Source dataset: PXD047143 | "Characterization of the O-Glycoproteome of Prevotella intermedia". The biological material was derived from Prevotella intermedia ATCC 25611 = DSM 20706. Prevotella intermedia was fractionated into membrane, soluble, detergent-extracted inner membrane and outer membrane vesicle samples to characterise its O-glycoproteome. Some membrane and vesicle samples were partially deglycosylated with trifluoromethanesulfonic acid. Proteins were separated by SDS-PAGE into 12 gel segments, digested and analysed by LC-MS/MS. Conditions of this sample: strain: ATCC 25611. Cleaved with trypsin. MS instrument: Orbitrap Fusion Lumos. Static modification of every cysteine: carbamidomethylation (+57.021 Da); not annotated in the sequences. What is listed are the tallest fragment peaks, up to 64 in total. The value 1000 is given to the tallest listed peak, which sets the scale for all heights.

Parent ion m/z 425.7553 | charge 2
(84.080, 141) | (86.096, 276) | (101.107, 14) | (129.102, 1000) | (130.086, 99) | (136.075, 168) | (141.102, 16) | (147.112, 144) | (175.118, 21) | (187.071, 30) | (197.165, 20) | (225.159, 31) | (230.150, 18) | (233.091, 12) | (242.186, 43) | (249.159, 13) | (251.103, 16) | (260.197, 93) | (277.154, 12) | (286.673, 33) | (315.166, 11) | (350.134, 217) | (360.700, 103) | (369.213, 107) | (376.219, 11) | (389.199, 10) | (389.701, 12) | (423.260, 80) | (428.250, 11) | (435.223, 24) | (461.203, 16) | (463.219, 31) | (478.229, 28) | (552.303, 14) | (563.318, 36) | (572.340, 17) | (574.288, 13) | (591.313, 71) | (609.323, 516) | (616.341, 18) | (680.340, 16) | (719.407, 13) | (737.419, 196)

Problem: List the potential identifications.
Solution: LKGEYLK (prob. 99%)

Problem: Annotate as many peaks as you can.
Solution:
84.080	immonium K-NH3
86.096	immonium L/I
101.107	immonium K
129.102	y1-H2O
130.086	y1-NH3
136.075	immonium Y
147.112	y1
187.071	internal GE
225.159	b2-NH3
242.186	b2
249.159	internal YL-CO
260.197	y2
277.154	internal YL
315.166	internal KGE
350.134	internal GEY
360.700	y6-NH3²⁺
369.213	y6²⁺
423.260	y3
428.250	b4
463.219	internal GEYL
478.229	internal KGEY
552.303	y4
563.318	a5
574.288	b5-NH3
591.313	b5
609.323	y5
719.407	y6-H2O
737.419	y6

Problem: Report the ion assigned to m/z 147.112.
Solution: At m/z 147.112 the ion is y1, which denotes the last residue (K), charge 1+.

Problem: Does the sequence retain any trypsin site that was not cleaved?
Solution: 1, C-terminal to K2.

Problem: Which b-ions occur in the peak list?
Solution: b2, b4 and b5.

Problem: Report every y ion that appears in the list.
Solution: y1, y2, y3, y4, y5 and y6.